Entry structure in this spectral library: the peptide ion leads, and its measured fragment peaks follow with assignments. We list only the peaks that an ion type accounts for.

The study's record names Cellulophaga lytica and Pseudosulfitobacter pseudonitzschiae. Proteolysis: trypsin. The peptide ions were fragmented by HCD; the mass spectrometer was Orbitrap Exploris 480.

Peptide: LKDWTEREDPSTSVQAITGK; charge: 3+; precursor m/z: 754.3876
129.102 → 999 [y1-H2O]
1010.488 → 819 [y18²⁺]
587.282 → 372 [b9²⁺]
1088.597 → 347 [y11]
305.182 → 249 [y3]
952.973 → 234 [y17²⁺]
716.691 → 207 [y19³⁺]
242.186 → 167 [b2]
1173.555 → 149 [b9]
859.934 → 144 [y16²⁺]
204.134 → 134 [y2]
544.801 → 111 [y11²⁺]
357.215 → 110 [b3]
489.303 → 92 [y5]
922.450 → 89 [b16²⁺]
803.467 → 89 [y8]
617.364 → 85 [y6]
904.513 → 79 [y9]
147.113 → 73 [y1]
809.411 → 65 [y15²⁺]
418.267 → 62 [y4]
748.388 → 62 [parent-H2O³⁺]
1001.481 → 56 [y18-H2O²⁺]
1074.537 → 54 [y19²⁺]
600.337 → 51 [y6-NH3]
991.553 → 49 [y10]
679.320 → 49 [b11²⁺]
773.861 → 46 [b13²⁺ M+1]
773.365 → 43 [b13²⁺]
973.545 → 43 [y10-H2O]
886.931 → 43 [b15²⁺]
101.071 → 40 [imm. Q]
978.999 → 35 [b17²⁺]
130.087 → 35 [y1-NH3]
744.881 → 34 [y14²⁺]
764.360 → 31 [b13-H2O²⁺]
736.373 → 28 [y14-NH3²⁺]
729.851 → 28 [b12²⁺]
ID confidence: 99%

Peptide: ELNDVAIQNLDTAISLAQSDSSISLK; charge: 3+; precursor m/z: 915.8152
1035.529 → 999 [y10]
1235.646 → 657 [y12]
964.493 → 635 [y9]
836.437 → 566 [y8]
454.193 → 386 [b4-H2O]
347.229 → 356 [y3]
642.309 → 340 [b6]
755.394 → 293 [b7]
472.206 → 251 [b4]
947.481 → 242 [y9-NH3]
571.273 → 238 [b5]
624.302 → 222 [b6-H2O]
634.376 → 216 [y6]
1148.624 → 216 [y11]
553.259 → 210 [b5-H2O]
749.407 → 210 [y7]
1348.737 → 170 [y13]
339.167 → 152 [b3-H2O]
173.128 → 134 [int. IS-CO]
997.502 → 128 [b9]
147.112 → 119 [y1]
1110.586 → 116 [b10]
215.139 → 107 [a2]
243.135 → 105 [b2]
625.291 → 103 [b6-NH3]
129.102 → 102 [y1-H2O]
547.347 → 100 [y5]
543.278 → 99 [a5]
1397.685 → 94 [b13]
883.439 → 91 [b8]
460.312 → 88 [y4]
1380.659 → 87 [b13-NH3]
329.148 → 85 [int. NDV]
260.198 → 85 [y2]
201.123 → 82 [int. IS]
471.222 → 82 [int. QNLD]
809.423 → 81 [y16-H2O²⁺]
946.489 → 81 [y9-H2O]
200.104 → 79 [int. AQ]
185.129 → 78 [int. AI]
1635.828 → 76 [y16]
313.187 → 71 [int. AIQ]
ID confidence: 99%

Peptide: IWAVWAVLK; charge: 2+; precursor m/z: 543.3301
786.488 → 999 [y7]
428.228 → 451 [int. AVWA]
272.177 → 410 [a2]
972.566 → 298 [y8]
300.171 → 289 [b2]
357.193 → 242 [int. WAV]
616.382 → 227 [y5]
715.446 → 220 [y6]
159.092 → 202 [imm. W]
260.198 → 120 [y2]
371.208 → 102 [b3]
258.124 → 98 [int. WA]
430.303 → 96 [y4]
359.267 → 61 [y3]
147.113 → 56 [y1]
129.102 → 49 [y1-H2O]
478.275 → 41 [y8-NH3²⁺]
727.393 → 40 [b6]
ID confidence: 99%

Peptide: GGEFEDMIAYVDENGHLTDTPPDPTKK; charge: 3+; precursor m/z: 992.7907
1049.513 → 999 [y19²⁺]
473.308 → 822 [y4]
1013.992 → 478 [y18²⁺]
1106.056 → 471 [y20²⁺]
782.442 → 439 [y7]
883.483 → 410 [y8]
1229.088 → 387 [y22²⁺]
244.093 → 380 [b3]
1293.606 → 274 [y23²⁺]
932.460 → 268 [y17²⁺]
1171.573 → 205 [y21²⁺]
766.269 → 202 [b7]
120.081 → 197 [imm. F]
882.926 → 197 [y16²⁺]
277.118 → 195 [int. EF]
392.146 → 193 [int. FED]
115.050 → 190 [b2]
1099.563 → 177 [y10]
391.161 → 145 [b4]
1041.003 → 137 [y19-NH3²⁺]
635.228 → 134 [b6]
617.220 → 130 [b6-H2O]
102.055 → 124 [imm. E]
363.167 → 113 [a4]
879.356 → 112 [b8]
520.203 → 109 [b5]
1212.647 → 104 [y11]
1367.143 → 100 [y24²⁺]
825.413 → 93 [y15²⁺]
1040.513 → 92 [y19-H2O²⁺]
748.257 → 92 [b7-H2O]
129.102 → 88 [y1-H2O]
1220.574 → 84 [y22-NH3²⁺]
327.204 → 77 [int. PTK]
1097.540 → 76 [y20-NH3²⁺]
249.124 → 75 [int. EF-CO]
455.299 → 72 [y4-H2O]
1005.481 → 67 [y18-NH3²⁺]
492.209 → 65 [a5]
1284.605 → 64 [y23-H2O²⁺]
502.191 → 64 [b5-H2O]
760.889 → 62 [y14²⁺]
1097.052 → 60 [y20-H2O²⁺]
1406.740 → 59 [y13]
998.514 → 59 [y9]
275.208 → 59 [y2]
950.395 → 57 [b9]
187.072 → 55 [int. GE]
431.196 → 55 [int. DMIA]
861.344 → 54 [b8-H2O]
685.391 → 53 [y6]
636.334 → 53 [int. PPDPTK]
ID confidence: 99%

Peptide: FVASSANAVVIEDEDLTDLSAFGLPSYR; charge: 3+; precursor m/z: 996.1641
522.267 → 999 [y4]
692.373 → 558 [y6]
839.443 → 455 [y7]
910.479 → 314 [y8]
847.434 → 213 [b9]
946.501 → 207 [b10]
635.353 → 170 [y5]
748.364 → 154 [b8]
1225.623 → 144 [y11]
1326.675 → 133 [y12]
1110.604 → 122 [y10]
830.409 → 100 [b9-NH3]
1059.584 → 92 [b11]
929.475 → 88 [b10-NH3]
489.146 → 80 [int. EDED]
731.337 → 78 [b8-NH3]
219.150 → 75 [a2]
360.104 → 72 [int. DED]
505.240 → 69 [y4-NH3]
120.081 → 69 [imm. F]
247.145 → 66 [b2]
829.420 → 58 [b9-H2O]
1548.720 → 48 [b15 M+1]
175.119 → 47 [y1]
318.182 → 43 [b3]
358.161 → 42 [int. IED]
425.217 → 40 [y3]
1547.724 → 39 [b15]
677.329 → 38 [b7]
217.082 → 36 [int. TD]
300.171 → 36 [b3-H2O]
730.358 → 35 [b8-H2O]
245.078 → 35 [int. ED]
545.279 → 33 [b6-H2O]
ID confidence: 99%